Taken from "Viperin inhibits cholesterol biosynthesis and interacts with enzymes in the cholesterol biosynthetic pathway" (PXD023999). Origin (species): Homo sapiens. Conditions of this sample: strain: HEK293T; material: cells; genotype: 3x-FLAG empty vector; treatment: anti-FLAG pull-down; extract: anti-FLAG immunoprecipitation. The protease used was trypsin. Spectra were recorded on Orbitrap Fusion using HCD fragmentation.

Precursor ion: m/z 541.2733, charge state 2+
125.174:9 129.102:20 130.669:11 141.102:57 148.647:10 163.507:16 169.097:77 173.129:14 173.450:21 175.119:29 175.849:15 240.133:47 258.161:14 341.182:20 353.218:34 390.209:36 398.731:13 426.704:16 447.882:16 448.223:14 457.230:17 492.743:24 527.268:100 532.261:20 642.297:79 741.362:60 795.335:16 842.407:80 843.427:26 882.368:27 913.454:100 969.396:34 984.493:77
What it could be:
#1 PAATVDHSQR | 0.99
Error: +0.8 ppm
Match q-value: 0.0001
Source protein: CCR4-NOT transcription complex subunit 7 (CNOT7, Q9UIV1)
Position in protein: 2-11
Order not shown by the fragments: S8-Q9
Peak identities:
141.102,a2
169.097,b2
175.119,y1
240.133,b3
341.182,b4
390.209,y3
448.223,y8-H2O(2+)
457.230,y8(2+)
492.743,y9(2+)
527.268,y4
532.261,parent-H2O(2+)
642.297,y5
741.362,y6
842.407,y7
913.454,y8
984.493,y9